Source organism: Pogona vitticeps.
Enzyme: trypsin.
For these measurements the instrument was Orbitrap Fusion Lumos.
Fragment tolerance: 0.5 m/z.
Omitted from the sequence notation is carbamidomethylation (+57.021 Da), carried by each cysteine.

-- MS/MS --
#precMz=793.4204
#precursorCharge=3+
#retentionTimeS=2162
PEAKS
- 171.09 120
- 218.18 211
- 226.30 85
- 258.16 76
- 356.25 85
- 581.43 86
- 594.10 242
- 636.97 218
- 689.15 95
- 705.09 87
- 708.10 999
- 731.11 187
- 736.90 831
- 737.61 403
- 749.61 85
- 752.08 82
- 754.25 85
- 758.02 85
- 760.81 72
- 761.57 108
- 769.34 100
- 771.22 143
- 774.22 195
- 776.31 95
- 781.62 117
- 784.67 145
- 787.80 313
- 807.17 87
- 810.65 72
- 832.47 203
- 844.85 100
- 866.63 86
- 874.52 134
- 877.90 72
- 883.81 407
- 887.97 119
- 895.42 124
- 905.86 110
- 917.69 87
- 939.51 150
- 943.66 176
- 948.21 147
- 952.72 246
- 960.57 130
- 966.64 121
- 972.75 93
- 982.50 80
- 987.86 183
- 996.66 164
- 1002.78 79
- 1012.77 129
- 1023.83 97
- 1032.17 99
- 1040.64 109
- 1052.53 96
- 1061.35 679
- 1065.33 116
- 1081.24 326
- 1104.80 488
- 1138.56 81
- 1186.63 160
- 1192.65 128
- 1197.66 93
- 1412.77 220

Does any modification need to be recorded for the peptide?
No modification to report.

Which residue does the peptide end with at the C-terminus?
K (lysine).

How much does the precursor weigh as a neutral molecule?
Evaluating 3 × (m/z − 1.00728) gives 2377.239 Da.

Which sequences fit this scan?
AVSPEEPKKPEPEKAETVVDAK 0.99

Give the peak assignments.
y19 3+ 708.10; y20 3+ 736.90; y19 2+ 1061.35; y20 2+ 1104.80; y16 2+ 883.81; b20 2+ 1081.24; precursor-H2O 3+ 787.80; y11 2+ 594.10; y13 1412.77; y2 218.18; y8 832.47; b14 2+ 774.22; y11 1186.63; y17 2+ 948.21; y14 2+ 771.22; y9 960.57; y18 2+ 1012.77; b11 1192.65; b9 966.64; b2 171.09; y7 761.57; b19 2+ 1023.83; b3 258.16; a8 810.65

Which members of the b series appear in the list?
b2, b3, b9, b11, b14, b19 and b20.

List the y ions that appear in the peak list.
y2, y7, y8, y9, y11, y13, y14, y16, y17, y18, y19 and y20.

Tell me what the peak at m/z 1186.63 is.
Identity of m/z 1186.63: y11 - the last 11 residues (PEKAETVVDAK), charge 1+.

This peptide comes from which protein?
Brain acid soluble protein 1 isoform X1 (BASP1, A0ABM5GAE2), residues 87 to 108.